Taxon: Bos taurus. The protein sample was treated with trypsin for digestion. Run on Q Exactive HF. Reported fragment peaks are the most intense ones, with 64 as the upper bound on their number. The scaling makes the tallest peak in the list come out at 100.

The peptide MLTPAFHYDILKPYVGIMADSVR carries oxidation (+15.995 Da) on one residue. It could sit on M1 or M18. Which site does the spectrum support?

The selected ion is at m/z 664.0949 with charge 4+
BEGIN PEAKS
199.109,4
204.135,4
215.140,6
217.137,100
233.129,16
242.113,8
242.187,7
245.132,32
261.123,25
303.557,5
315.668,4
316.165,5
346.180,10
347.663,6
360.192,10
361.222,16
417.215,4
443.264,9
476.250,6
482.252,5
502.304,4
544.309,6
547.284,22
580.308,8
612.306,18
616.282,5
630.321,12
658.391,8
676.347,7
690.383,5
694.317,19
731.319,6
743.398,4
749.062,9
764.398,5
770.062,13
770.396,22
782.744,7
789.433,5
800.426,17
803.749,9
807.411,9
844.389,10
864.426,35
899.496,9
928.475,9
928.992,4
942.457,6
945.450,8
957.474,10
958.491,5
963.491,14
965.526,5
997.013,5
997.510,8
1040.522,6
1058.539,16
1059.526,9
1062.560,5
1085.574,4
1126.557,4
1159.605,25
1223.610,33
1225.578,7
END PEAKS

Looking at b2 at 245.132, y8 at 864.426 and y11 at 1223.610, the match is with M18, not with M1. The modified residue is M18: MLTPAFHYDILKPYVGIM(+15.99)ADSVR.

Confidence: high
Labelled peaks: 199.11 = internal-TP, 215.14 = internal-LT, 217.14 = a2, 233.13 = internal-PY-CO, 242.19 = internal-LK, 245.13 = b2, 261.12 = internal-PY, 316.17 = internal-PAF, 346.18 = b3, 347.66 = y6 2+, 360.19 = internal-PYV, 361.22 = y3, 417.22 = internal-TPAF, 476.25 = y4, 482.25 = y9 2+, 502.30 = internal-LKPY, 547.28 = y5, 580.31 = y11-CH4SO 2+, 612.31 = y11 2+, 630.32 = y6-CH4SO, 676.35 = y12 2+, 694.32 = y6, 731.32 = internal-PAFHYD, 764.40 = b13 2+, 770.06 = y20 3+, 770.40 = y20 3+ 13C, 789.43 = y14 2+, 800.43 = y8-CH4SO, 803.75 = y21 3+, 807.41 = y7, 864.43 = y8, 899.50 = y9-CH4SO, 928.48 = y16 2+, 963.49 = y9, 997.01 = y17 2+, 997.51 = y17 2+ 13C, 1062.56 = y10-CH4SO, 1126.56 = y10, 1159.61 = y11-CH4SO, 1223.61 = y11